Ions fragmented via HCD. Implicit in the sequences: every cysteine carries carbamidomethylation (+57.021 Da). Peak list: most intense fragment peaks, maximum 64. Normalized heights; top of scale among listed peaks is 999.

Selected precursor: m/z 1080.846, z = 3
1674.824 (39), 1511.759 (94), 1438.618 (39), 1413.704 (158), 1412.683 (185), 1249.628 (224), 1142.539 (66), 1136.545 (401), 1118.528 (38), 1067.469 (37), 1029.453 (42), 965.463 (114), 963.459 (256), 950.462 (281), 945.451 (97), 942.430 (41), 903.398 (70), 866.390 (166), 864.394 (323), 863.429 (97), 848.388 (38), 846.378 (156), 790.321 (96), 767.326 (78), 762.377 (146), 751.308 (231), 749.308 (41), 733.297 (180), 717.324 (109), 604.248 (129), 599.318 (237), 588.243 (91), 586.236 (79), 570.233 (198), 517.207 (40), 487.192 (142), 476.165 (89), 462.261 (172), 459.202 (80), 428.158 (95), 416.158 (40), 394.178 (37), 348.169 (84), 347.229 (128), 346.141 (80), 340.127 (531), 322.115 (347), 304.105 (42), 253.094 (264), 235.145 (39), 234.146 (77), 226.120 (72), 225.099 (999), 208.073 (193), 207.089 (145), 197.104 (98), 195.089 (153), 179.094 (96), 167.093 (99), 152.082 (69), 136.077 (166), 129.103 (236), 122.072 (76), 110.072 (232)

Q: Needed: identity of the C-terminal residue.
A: It is lysine (K).

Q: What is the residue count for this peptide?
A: Peptide length = 27 residues.

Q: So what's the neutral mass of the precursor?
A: 3239.516 Da. Working: subtract the proton mass 1.00728 from the m/z, then multiply by 3.

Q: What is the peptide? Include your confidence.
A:
1) SHDFTYLVSGSEDKYVYIWSTYHDLSK | 0.99

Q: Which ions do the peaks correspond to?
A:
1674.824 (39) y13, 1511.759 (94) y12, 1438.618 (39) b13, 1413.704 (158) ?, 1412.683 (185) y11, 1249.628 (224) y10, 1142.539 (66) ?, 1136.545 (401) y9, 1118.528 (38) y9-H2O, 1067.469 (37) ?, 1029.453 (42) ?, 965.463 (114) ?, 963.459 (256) b8, 950.462 (281) y8, 945.451 (97) b8-H2O, 942.430 (41) ?, 903.398 (70) ?, 866.390 (166) ?, 864.394 (323) b7, 863.429 (97) y7, 848.388 (38) ?, 846.378 (156) b7-H2O, 790.321 (96) ?, 767.326 (78) ?, 762.377 (146) y6, 751.308 (231) b6, 749.308 (41) ?, 733.297 (180) b6-H2O, 717.324 (109) ?, 604.248 (129) ?, 599.318 (237) y5, 588.243 (91) b5, 586.236 (79) ?, 570.233 (198) b5-H2O, 517.207 (40) internal TYHD, 487.192 (142) b4, 476.165 (89) ?, 462.261 (172) y4, 459.202 (80) a4, 428.158 (95) ?, 416.158 (40) internal YHD, 394.178 (37) ?, 348.169 (84) ?, 347.229 (128) y3, 346.141 (80) ?, 340.127 (531) b3, 322.115 (347) b3-H2O, 304.105 (42) ?, 253.094 (264) internal HD, 235.145 (39) ?, 234.146 (77) y2, 226.120 (72) ?, 225.099 (999) b2, 208.073 (193) ?, 207.089 (145) b2-H2O, 197.104 (98) a2, 195.089 (153) ?, 179.094 (96) ?, 167.093 (99) ?, 152.082 (69) ?, 136.077 (166) Y immonium, 129.103 (236) y1-H2O, 122.072 (76) ?, 110.072 (232) H immonium

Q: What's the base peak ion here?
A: mz=225.099; ion=b2; description=the first 2 residues (SH), charge 1+